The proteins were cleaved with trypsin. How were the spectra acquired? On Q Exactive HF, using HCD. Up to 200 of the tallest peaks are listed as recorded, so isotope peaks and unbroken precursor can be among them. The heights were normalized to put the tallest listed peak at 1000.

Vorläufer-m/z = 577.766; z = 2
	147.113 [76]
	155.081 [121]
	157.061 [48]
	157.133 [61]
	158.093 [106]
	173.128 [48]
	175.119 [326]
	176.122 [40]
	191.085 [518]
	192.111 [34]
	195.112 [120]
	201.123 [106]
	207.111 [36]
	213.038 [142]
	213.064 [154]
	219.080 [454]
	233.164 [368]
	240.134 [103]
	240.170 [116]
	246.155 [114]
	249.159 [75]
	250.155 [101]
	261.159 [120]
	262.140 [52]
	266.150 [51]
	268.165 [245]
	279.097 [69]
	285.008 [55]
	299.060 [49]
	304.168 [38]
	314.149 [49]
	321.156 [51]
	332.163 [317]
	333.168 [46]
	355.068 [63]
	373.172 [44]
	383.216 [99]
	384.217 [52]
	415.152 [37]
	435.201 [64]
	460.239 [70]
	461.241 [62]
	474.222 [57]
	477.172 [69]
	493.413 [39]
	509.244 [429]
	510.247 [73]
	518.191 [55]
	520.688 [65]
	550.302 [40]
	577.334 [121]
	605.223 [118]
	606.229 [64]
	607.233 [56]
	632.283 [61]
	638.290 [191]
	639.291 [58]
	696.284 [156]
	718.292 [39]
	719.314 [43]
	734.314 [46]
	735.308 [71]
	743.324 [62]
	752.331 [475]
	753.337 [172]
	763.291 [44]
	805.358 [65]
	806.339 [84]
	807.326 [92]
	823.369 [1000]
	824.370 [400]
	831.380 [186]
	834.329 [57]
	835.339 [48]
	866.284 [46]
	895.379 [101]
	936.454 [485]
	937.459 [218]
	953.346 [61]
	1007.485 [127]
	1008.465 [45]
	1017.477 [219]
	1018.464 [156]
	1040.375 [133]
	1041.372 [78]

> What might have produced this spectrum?
1) M(+15.99)ALANEGNYR - 99%

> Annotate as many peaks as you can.
b2-CH4SO	155.08
y1-NH3	158.09
y1	175.12
y1 isotope	176.12
a2	191.09
b2	219.08
b3-CH4SO	268.17
a3	304.17
y2-NH3	321.16
b3	332.16
b3 isotope	333.17
y3-NH3	435.20
y4	509.24
y4 isotope	510.25
y5	638.29
y5 isotope	639.29
y6-H2O	734.31
y6-NH3	735.31
y6	752.33
y6 isotope	753.34
y7-H2O	805.36
y7-NH3	806.34
y7	823.37
y7 isotope	824.37
y8	936.45
y8 isotope	937.46
y9	1007.49

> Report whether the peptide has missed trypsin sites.
None were missed.

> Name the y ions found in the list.
y1, y4, y5, y6, y7, y8 and y9.